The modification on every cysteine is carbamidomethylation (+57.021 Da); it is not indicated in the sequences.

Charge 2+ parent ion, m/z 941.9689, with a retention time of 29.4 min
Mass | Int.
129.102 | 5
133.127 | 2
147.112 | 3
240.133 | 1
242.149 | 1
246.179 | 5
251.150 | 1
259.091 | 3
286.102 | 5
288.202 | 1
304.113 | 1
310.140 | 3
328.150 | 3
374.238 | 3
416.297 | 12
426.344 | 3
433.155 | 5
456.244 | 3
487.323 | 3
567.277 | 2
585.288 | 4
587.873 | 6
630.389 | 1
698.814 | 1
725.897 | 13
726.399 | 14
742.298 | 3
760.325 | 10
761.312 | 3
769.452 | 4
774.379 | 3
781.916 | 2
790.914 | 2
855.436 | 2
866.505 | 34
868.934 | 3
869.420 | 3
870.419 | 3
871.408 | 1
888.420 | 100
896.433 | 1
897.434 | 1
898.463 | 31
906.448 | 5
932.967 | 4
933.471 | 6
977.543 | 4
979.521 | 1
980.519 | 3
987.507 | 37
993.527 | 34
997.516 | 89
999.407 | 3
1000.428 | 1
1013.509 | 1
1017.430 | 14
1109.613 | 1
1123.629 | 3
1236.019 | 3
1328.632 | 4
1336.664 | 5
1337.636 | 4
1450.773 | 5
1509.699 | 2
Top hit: SSEEPTEKEPPGQLQVK
ID confidence: 99%
Mods: none
Error: -4.6 ppm
Share of listed intensity explained: 34%
Protein match: Cip1-interacting zinc finger protein (CIZ1, Q9ULV3)
Protein positions: 264-280
Protein's organism: Homo sapiens
Neutral mass: 1881.923 Da
Fragment assignments: {"129.102": "y1-H2O", "147.112": "y1", "246.179": "y2", "286.102": "b3-H2O", "304.113": "b3", "310.140": "int EPT-H2O", "328.150": "int EPT", "374.238": "y3", "433.155": "b4", "456.244": "int PTEK", "487.323": "y4", "585.288": "int PTEKE", "698.814": "b13++", "725.897": "y13++", "726.399": "y13++ M+1", "742.298": "b7-H2O", "769.452": "y7", "781.916": "y14-NH3++", "866.505": "y8", "898.463": "y16++", "932.967": "parent-H2O++", "933.471": "parent-NH3++", "977.543": "y9-H2O", "999.407": "b9-H2O", "1017.430": "b9", "1123.629": "y10", "1450.773": "y13", "1509.699": "b14"}

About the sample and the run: Biological source: Homo sapiens. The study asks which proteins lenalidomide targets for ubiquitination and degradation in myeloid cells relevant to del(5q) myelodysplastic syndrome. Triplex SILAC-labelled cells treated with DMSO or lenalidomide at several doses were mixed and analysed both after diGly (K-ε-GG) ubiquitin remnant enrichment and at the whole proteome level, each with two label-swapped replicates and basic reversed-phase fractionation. Sample conditions: extract: whole proteome; method: triplex SILAC (light/medium/heavy), basic reversed-phase fractionation, Q Exactive; silac mix: light lenalidomide 1 uM, medium lenalidomide 10 uM, heavy DMSO; fraction: 07. The digestion used trypsin. Precursors were fragmented using HCD.